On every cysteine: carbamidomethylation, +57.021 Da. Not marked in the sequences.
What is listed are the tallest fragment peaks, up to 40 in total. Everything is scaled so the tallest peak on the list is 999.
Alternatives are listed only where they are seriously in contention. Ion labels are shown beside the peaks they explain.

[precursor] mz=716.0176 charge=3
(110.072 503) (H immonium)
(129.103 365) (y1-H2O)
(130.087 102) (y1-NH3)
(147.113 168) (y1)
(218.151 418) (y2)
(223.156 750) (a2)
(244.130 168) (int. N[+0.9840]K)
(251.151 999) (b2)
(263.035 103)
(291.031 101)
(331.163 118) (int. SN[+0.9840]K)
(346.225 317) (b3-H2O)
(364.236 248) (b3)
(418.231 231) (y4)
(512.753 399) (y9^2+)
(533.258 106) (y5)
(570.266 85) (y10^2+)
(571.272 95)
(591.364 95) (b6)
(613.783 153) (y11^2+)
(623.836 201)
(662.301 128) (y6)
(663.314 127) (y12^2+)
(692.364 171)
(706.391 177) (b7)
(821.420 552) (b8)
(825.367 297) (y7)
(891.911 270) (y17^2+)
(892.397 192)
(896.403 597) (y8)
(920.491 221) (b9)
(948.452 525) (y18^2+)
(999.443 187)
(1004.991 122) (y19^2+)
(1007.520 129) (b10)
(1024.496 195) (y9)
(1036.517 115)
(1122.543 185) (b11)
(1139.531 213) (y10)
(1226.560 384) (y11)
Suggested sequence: HLIGGLDDVSN[+0.9840]KAYEDAEAK (99%)
PTMs: deamidation on N11; Backbone bonds with an ion: 16 of 19; Species: Homo sapiens; Order taken from the database: G4-L6, A17-E18

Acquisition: In terms of species, the sample is from Homo sapiens. Protease for the digest: trypsin. Fragmented using HCD.